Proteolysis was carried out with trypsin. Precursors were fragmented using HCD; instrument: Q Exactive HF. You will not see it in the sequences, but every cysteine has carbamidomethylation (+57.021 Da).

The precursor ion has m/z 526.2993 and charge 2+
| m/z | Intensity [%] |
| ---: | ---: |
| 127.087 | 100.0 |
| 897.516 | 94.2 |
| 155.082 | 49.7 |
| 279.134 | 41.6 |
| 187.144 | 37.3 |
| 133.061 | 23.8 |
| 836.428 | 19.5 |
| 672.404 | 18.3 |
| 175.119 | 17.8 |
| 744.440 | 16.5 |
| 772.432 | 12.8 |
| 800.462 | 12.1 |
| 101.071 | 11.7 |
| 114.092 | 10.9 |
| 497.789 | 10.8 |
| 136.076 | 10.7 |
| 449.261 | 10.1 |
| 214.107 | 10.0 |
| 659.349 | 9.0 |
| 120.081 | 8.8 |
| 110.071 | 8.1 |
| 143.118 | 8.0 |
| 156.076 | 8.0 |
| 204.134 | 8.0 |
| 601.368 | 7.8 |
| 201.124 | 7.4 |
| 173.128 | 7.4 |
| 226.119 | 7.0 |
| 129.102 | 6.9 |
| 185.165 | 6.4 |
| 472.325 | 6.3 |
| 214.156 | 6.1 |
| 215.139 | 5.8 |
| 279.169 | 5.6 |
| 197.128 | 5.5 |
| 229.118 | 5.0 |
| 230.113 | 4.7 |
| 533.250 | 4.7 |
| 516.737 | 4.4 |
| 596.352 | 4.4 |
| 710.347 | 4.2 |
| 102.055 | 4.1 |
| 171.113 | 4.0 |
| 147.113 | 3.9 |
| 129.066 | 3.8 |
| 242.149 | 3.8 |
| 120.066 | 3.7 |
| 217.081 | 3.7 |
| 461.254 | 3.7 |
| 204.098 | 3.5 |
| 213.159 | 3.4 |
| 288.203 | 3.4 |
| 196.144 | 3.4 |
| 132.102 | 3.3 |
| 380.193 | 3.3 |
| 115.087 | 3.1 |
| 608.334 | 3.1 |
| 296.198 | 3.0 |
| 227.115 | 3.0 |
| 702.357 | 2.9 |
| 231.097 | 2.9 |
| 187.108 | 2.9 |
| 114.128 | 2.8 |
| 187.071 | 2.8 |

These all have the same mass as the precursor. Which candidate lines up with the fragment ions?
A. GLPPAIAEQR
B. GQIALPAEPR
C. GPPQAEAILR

The answer is C. The b and y ion matches total 3 for A, 2 for B and 11 for C.

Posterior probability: 0.99
Assigned peaks: 101.071 [Q immonium], 102.055 [E immonium], 127.087 [a2], 155.082 [b2], 175.119 [y1], 226.119 [int. PQ], 288.203 [y2], 380.193 [b4], 449.261 [y8^2+], 472.325 [y4], 497.789 [y9^2+], 601.368 [y5], 672.404 [y6], 800.462 [y7], 897.516 [y8]